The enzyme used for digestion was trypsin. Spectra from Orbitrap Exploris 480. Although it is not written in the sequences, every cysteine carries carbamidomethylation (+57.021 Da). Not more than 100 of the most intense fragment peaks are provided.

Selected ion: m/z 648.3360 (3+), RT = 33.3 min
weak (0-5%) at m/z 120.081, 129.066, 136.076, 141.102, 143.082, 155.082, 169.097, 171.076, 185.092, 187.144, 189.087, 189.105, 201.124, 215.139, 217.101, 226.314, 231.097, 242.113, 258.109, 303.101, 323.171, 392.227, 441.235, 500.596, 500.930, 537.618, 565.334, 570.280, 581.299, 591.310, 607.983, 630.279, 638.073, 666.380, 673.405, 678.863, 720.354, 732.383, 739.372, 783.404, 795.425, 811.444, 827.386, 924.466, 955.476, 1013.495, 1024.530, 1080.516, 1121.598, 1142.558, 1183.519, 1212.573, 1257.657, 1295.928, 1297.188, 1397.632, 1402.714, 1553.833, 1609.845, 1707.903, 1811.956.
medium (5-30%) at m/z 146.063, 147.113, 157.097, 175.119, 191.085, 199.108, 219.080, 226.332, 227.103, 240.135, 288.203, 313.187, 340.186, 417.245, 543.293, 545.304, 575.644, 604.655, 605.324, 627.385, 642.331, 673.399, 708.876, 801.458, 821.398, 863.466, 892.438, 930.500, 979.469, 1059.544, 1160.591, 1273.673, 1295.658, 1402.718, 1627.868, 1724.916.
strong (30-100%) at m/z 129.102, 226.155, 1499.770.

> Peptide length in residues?
The peptide has 16 residues.

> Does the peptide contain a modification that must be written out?
Modifications to report: none.

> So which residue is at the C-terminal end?
R, that is, arginine.

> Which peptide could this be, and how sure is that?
{"MSPKPELTEEQKQEIR": "confident"}

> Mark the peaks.
175.12,y1
288.20,y2
417.25,y3
545.30,y4
673.40,y5
801.46,y6
930.50,y7
1059.54,y8
1160.59,y9
1273.67,y10
1402.72,y11
1499.77,y12
1627.87,y13
543.29,y13^3
1724.92,y14
575.64,y14^3
1811.96,y15
604.66,y15^3
219.08,b2
783.40,b7
1013.50,b9
392.23,y6-18^2
1609.85,y13-18
1707.90,y14-17
191.09,a2
642.33,p-18^3
157.10,internal SP-28
185.09,internal SP
187.14,internal LT-28
199.11,internal PE-28
215.14,internal LT
226.16,internal PK
227.10,internal PE
231.10,internal TE
258.11,internal EQ
313.19,internal SPK
340.19,internal PEL
441.24,internal PELT
565.33,internal PKPEL
570.28,internal PELTE
666.38,internal PKPELT